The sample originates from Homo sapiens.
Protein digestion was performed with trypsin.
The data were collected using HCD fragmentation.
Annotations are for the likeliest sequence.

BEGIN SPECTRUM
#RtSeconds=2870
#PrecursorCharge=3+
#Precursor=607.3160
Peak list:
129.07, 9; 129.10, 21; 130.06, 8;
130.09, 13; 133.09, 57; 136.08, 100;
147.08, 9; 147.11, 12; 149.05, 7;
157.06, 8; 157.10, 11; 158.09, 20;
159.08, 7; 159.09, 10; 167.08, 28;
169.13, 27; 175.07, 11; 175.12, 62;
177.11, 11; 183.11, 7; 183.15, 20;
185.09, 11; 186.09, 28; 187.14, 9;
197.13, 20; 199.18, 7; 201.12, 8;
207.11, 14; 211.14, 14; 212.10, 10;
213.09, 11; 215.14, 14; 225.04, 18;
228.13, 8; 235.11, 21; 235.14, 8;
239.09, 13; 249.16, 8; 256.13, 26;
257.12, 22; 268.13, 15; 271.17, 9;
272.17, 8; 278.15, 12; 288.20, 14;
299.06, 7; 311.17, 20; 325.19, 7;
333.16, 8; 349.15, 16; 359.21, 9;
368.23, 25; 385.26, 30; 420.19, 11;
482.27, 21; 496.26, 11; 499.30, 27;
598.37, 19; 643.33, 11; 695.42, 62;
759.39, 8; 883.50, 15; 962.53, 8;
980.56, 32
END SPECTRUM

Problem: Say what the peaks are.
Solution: {"136.08": "imm Y", "175.12": "y1", "695.42": "y6", "980.56": "y9", "385.26": "y3", "186.09": "int(AN)", "167.08": "int(PS-H2O)", "169.13": "int(PV-CO)", "499.30": "y4", "256.13": "b3-H2O", "368.23": "y3-NH3", "257.12": "int(ANA)", "482.27": "y4-NH3", "235.11": "int(YA)", "311.17": "int(PVN)", "158.09": "y1-NH3", "197.13": "int(PV)", "183.15": "int(PL-CO)", "598.37": "y5", "349.15": "int(YAN)", "883.50": "y8", "207.11": "int(YA-CO)", "211.14": "int(PL)", "288.20": "y2", "420.19": "int(YANA)", "175.07": "b2", "157.10": "int(PS-CO)", "185.09": "int(PS)", "212.10": "int(NP)", "147.08": "a2", "271.17": "y2-NH3", "333.16": "int(NAF)", "157.06": "b2-H2O", "962.53": "y9-H2O", "325.19": "int(NPL)"}

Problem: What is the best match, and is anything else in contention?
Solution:
1) SSVYANAFPSTPVNPLR	almost certain